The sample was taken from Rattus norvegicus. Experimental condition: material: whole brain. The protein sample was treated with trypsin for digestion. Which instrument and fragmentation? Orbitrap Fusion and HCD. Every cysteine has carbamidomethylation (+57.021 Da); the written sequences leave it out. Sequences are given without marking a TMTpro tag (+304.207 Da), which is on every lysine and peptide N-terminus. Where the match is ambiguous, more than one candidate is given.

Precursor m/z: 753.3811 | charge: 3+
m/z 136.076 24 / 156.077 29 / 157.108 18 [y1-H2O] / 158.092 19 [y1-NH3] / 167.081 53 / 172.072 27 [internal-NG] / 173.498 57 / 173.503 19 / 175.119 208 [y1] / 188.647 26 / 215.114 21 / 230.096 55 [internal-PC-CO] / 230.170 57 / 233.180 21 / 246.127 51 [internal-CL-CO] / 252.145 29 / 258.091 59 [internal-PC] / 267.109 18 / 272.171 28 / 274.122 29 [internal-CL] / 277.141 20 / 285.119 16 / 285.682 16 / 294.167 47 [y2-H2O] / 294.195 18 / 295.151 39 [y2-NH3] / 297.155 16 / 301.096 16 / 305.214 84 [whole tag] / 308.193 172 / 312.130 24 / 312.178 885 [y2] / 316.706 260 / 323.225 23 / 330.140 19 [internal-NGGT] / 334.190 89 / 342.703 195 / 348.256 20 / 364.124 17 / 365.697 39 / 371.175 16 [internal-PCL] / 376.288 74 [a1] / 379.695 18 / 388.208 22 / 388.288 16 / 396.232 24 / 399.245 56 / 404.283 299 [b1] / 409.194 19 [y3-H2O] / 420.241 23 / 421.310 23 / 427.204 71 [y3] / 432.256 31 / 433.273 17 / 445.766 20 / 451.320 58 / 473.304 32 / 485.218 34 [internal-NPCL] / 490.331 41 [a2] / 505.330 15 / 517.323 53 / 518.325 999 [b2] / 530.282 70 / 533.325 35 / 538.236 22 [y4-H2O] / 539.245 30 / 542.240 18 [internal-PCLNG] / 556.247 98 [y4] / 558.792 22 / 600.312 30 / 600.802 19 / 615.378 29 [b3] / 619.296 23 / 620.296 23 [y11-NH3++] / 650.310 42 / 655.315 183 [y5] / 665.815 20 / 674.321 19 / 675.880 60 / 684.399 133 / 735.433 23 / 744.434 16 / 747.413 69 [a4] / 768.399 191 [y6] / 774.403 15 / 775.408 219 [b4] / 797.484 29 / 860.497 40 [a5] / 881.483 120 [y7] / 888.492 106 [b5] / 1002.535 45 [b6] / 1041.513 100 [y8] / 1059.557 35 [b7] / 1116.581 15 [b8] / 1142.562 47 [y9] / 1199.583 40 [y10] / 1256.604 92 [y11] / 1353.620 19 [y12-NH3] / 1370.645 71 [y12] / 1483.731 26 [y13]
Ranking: {"VNPCLNGGTCLLVEDHR": 0.99}
Modified residues: only the fixed ones | Molecular formula: C88[13C]7H157N27[15N]2O30S2 | Mass error: -2.4 ppm | Source protein: Coagulation factor XII (F12, D3ZTE0) | Residues: 179-195 | Species: Rattus norvegicus | Precursor neutral mass: 2257.121 Da | Residues whose order the peaks leave open: none